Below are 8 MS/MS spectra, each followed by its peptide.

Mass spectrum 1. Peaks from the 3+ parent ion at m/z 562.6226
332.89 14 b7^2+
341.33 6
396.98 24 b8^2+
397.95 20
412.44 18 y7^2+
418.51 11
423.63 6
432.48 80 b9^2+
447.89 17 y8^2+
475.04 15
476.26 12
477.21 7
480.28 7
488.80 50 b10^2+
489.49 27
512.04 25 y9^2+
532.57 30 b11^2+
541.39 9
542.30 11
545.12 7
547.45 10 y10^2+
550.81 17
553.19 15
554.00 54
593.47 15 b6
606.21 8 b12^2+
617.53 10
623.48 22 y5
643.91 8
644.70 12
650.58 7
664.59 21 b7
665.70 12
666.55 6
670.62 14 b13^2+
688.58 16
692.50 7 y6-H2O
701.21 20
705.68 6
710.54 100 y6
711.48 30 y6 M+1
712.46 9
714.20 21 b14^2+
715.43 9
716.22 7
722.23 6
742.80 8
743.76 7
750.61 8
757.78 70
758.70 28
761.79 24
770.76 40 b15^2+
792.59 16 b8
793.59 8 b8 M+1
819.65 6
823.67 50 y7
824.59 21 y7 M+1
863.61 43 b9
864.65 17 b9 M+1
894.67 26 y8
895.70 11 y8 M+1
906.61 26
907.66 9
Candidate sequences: {"GHVDALAQAISM(+15.99)ESLK": "almost certain"}
Calculated monoisotopic mass: 1684.8454 Da; Mass error: +0.3 ppm; Explained intensity: 58%

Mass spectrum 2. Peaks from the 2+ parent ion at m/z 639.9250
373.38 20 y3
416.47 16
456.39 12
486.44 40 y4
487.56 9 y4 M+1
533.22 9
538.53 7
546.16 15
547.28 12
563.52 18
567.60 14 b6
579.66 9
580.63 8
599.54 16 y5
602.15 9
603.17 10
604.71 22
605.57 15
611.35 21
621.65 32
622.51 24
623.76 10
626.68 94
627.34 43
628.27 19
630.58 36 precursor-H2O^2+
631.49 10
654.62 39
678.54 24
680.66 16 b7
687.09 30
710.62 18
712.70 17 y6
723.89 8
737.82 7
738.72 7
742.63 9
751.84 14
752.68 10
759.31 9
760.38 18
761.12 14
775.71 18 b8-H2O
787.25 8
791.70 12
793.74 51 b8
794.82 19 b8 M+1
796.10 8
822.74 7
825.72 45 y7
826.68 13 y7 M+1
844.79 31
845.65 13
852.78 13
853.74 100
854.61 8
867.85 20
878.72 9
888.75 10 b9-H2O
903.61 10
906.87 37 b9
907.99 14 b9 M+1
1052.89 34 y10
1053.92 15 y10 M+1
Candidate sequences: {"ILGGLLLLLPEK": "almost certain"}
Calculated monoisotopic mass: 1277.8323 Da; Mass error: +2.5 ppm; Explained intensity: 33%

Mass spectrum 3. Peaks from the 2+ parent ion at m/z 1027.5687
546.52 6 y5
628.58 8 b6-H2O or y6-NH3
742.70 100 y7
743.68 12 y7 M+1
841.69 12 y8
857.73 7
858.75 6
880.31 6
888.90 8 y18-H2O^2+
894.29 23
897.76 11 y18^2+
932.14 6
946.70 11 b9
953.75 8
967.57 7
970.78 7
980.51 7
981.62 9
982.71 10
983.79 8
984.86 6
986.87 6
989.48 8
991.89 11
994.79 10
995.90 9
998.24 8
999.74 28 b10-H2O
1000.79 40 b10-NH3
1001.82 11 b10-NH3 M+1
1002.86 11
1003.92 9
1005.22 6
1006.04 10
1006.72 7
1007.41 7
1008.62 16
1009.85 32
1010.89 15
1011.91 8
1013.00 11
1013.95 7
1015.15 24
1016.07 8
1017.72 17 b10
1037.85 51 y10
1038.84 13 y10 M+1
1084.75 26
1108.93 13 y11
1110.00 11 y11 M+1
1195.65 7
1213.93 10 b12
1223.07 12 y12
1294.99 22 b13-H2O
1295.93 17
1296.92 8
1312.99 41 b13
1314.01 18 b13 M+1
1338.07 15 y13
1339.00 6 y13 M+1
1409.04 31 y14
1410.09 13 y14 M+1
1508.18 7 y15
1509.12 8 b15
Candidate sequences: {"FIQGTVADNAPVVPVSAQLK": "almost certain"}
Calculated monoisotopic mass: 2053.1208 Da; Mass error: +1.0 ppm; Explained intensity: 58%

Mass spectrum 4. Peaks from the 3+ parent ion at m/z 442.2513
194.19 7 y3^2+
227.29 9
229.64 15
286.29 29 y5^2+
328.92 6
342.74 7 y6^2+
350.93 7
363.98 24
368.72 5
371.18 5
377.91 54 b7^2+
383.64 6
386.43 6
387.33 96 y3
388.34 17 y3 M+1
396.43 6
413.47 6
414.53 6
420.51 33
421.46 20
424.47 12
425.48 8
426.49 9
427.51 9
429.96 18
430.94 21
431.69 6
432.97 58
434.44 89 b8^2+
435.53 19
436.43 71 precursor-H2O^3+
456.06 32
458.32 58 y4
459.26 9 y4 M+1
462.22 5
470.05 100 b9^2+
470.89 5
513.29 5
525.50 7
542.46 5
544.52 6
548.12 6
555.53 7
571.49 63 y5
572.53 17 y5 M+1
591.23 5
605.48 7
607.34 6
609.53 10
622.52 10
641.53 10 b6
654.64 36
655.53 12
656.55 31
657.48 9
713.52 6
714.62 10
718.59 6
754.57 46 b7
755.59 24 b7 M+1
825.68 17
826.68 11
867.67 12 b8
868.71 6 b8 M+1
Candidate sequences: {"FGHVSLILAPDR": "highly likely"}
Calculated monoisotopic mass: 1323.7299 Da; Mass error: +1.6 ppm; Explained intensity: 56%

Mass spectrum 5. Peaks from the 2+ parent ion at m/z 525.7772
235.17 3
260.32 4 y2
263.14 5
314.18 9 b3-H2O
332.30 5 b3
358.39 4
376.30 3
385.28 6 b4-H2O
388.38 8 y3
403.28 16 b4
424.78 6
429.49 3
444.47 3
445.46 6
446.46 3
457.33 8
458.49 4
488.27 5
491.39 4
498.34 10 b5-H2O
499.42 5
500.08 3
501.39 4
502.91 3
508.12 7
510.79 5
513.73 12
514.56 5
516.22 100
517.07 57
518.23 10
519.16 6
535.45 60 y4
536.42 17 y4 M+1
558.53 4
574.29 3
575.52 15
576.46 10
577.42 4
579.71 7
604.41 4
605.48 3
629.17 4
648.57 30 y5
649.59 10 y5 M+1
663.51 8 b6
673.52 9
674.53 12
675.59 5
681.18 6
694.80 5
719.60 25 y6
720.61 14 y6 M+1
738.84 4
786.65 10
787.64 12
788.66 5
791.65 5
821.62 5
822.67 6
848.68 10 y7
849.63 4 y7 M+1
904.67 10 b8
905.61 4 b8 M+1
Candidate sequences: {"DSEAIFQLK": "almost certain"}
Calculated monoisotopic mass: 1049.5393 Da; Mass error: +0.5 ppm; Explained intensity: 38%

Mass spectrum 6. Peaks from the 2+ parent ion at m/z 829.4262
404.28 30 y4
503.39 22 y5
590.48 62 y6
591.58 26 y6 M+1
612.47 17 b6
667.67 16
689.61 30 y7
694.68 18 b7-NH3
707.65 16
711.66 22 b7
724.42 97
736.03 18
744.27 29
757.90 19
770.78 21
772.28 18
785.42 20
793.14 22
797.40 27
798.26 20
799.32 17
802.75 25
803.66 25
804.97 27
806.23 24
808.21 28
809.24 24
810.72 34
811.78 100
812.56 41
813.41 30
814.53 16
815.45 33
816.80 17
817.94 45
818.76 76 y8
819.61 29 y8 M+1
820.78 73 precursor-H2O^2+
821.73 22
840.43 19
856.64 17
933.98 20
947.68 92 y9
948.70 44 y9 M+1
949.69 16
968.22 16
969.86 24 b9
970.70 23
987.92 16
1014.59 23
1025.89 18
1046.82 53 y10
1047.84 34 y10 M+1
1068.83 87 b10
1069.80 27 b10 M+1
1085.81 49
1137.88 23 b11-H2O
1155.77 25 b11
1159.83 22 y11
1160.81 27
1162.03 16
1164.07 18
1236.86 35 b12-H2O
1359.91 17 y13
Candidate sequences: {"LGQAELVEEVSVGDGR": "almost certain"}
Calculated monoisotopic mass: 1656.8319 Da; Mass error: +3.6 ppm; Explained intensity: 45%

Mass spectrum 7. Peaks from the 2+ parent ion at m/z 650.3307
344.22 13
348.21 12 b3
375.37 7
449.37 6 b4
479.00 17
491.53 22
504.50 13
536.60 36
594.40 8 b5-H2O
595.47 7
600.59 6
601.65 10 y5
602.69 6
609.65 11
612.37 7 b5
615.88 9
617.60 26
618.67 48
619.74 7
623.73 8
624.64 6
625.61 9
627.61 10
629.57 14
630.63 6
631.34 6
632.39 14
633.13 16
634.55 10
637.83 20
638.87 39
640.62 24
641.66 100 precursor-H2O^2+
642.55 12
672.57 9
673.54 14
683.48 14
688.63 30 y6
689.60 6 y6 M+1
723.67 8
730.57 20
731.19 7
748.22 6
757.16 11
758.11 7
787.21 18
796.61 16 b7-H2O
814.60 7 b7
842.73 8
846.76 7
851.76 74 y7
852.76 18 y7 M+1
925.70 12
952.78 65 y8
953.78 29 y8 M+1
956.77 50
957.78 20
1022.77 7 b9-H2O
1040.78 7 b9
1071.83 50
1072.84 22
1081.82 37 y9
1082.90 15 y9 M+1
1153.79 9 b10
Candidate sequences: {"M(+15.99)AETYSDLLLK": "almost certain"}
Calculated monoisotopic mass: 1298.6428 Da; Mass error: +3.1 ppm; Explained intensity: 40%

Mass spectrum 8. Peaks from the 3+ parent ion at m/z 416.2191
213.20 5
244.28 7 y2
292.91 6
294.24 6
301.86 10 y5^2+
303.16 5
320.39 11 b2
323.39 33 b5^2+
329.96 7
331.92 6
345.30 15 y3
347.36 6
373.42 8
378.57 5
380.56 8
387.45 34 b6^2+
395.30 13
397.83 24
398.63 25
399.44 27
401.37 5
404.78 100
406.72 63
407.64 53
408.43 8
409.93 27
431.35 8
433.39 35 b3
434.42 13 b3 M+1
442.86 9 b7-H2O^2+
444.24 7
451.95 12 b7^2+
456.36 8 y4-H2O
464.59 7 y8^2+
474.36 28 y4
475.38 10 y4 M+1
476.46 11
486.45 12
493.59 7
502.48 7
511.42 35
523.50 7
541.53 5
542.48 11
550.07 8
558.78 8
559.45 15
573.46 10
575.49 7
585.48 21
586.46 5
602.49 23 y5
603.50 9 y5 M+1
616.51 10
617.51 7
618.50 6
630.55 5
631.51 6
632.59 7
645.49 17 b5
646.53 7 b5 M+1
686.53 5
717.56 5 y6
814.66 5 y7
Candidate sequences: {"YRIPDQETPK": "almost certain"}
Calculated monoisotopic mass: 1245.6354 Da; Mass error: +0.1 ppm; Explained intensity: 32%

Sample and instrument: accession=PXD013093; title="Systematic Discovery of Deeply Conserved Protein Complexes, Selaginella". Species sampled: Selaginella moellendorffii. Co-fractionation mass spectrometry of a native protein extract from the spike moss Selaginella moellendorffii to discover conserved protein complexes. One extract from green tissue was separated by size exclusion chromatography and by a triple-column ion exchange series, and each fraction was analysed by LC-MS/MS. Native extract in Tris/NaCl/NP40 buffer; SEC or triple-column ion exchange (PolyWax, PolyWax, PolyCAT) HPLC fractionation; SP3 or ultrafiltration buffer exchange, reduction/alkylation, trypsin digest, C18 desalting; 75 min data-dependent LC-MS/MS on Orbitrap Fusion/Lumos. The proteins had been digested by trypsin. The instrument in this experiment was Orbitrap Fusion Lumos. Expect fragment mass errors of up to 0.5 m/z.